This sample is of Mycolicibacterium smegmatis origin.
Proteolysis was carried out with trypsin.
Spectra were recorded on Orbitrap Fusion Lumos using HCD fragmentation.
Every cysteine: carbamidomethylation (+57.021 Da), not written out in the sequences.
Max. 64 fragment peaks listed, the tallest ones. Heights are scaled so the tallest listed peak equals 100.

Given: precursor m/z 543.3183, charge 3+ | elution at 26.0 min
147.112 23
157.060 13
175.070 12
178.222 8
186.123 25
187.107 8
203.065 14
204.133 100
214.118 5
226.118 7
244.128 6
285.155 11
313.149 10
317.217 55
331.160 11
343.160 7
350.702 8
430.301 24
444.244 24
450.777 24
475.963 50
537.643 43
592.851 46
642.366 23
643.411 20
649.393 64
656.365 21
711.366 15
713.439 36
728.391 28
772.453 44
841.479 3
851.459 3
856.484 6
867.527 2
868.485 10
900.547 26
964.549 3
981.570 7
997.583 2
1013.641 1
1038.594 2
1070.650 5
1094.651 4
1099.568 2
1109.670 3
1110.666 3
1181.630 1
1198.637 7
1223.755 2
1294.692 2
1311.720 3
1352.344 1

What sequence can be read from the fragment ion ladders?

Precursor at m/z 543.3183 and 3+, hence neutral mass 1626.933 Da.

y series read C-terminus first; origin at water plus a proton (19.018):
y1 147.112: +128.094 = K
y2 204.133: +57.021 = G
y3 317.217: +113.084 = L/I
y4 430.301: +113.084 = L/I
y6 643.411: +213.110 = a gap that could be G + R, or N + V
y7 772.453: +129.042 = E
y8 900.547: +128.094 = K
y10 1070.650: +170.103 = a gap that could be A + V, or G + L/I
Subtract the last y ion from the whole peptide (MH+): 557.29 = a gap, left open

b series, reading in from the N-terminus, initial value a proton (1.007):
b2 203.065: +202.058 = a gap that could be A + M, or D + S
b3 331.160: +128.095 = K
b4 444.244: +113.084 = L/I
b(n) 728.391: +284.147 = a gap that could be F + H, or Q + R
b(n) 856.484: +128.093 = K
b(n) 1099.568: +243.084 = a gap that could be D + Q, or E + N, or G + W
b(n) 1198.637: +99.069 = V
b(n) 1311.720: +113.083 = L/I
Delta mass, final b ion to full peptide (MH+ minus water): 298.21 = a gap, left open

The complement of y 1070.650 lies 114.05 from b 444.244: N
The complement of y 643.411 lies 114.03 from b 1099.568: N

Combined: {202.058}KLN{170.103}KENVLLGK. These steps give only the mass of each gap. Mass does not tell L from I, so L stands for either.

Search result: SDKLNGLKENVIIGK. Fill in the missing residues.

The gap of 202.058 is SD, calculated 202.059.
The gap of 170.103 is GL, calculated 170.106.
Calculated mass 1626.930 Da; observed 1626.933 Da.

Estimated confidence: high, 99%
Identified fragments: 147.112 [y(1)], 175.070 [a(2)], 186.123 [y(2)-H2O], 187.107 [y(2)-NH3], 203.065 [b(2)], 204.133 [y(2)], 214.118 [internal NV], 244.128 [internal DK], 285.155 [internal LNG], 313.149 [b(3)-H2O], 317.217 [y(3)], 331.160 [b(3)], 343.160 [internal ENV], 430.301 [y(4)], 444.244 [b(4)], 450.777 [y(8)++], 475.963 [y(13)+++], 537.643 [p-NH3+++], 592.851 [y(11)++], 643.411 [y(6)], 649.393 [y(12)++], 656.365 [b(12)++], 711.366 [b(7)-NH3], 713.439 [y(13)++], 728.391 [b(7)], 772.453 [y(7)], 856.484 [b(8)], 900.547 [y(8)], 1070.650 [y(10)], 1099.568 [b(10)], 1198.637 [b(11)], 1294.692 [b(12)-NH3], 1311.720 [b(12)]